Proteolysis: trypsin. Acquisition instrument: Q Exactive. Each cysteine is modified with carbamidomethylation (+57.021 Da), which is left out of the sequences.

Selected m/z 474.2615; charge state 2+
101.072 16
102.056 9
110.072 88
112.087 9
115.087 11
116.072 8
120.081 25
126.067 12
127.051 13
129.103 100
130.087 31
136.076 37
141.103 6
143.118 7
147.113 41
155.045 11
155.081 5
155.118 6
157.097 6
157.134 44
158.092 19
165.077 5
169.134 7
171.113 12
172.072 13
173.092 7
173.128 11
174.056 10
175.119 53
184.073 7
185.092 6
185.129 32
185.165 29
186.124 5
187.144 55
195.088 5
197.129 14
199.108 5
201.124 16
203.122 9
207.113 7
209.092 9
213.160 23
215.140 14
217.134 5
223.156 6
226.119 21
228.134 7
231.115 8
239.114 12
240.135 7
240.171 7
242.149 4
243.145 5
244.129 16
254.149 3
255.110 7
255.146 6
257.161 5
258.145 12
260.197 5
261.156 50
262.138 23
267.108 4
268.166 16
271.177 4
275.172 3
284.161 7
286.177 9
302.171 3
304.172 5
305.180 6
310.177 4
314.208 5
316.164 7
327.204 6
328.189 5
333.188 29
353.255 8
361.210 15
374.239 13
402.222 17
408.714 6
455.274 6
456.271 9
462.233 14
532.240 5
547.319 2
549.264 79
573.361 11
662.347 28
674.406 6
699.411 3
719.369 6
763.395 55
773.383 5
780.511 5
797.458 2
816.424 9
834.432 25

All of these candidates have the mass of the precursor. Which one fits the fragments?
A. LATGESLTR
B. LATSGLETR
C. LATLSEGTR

C; LATLSEGTR. Matches (b and y ions) = 6 for A, 6 for B and 9 for C.

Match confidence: firm, 99%
Ion assignments: 102.056 [Imm-E], 112.087 [Imm-R-17], 157.134 [a(2)], 158.092 [y(1)-17], 175.119 [y(1)], 185.129 [b(2)], 268.166 [b(3)-18], 284.161 [internal TLS-18], 286.177 [b(3)], 302.171 [internal TLS], 316.164 [y(3)-17], 333.188 [y(3)], 408.714 [y(8)-18(2+)], 462.233 [y(4)], 532.240 [y(5)-17], 549.264 [y(5)], 662.347 [y(6)], 763.395 [y(7)], 816.424 [y(8)-18], 834.432 [y(8)]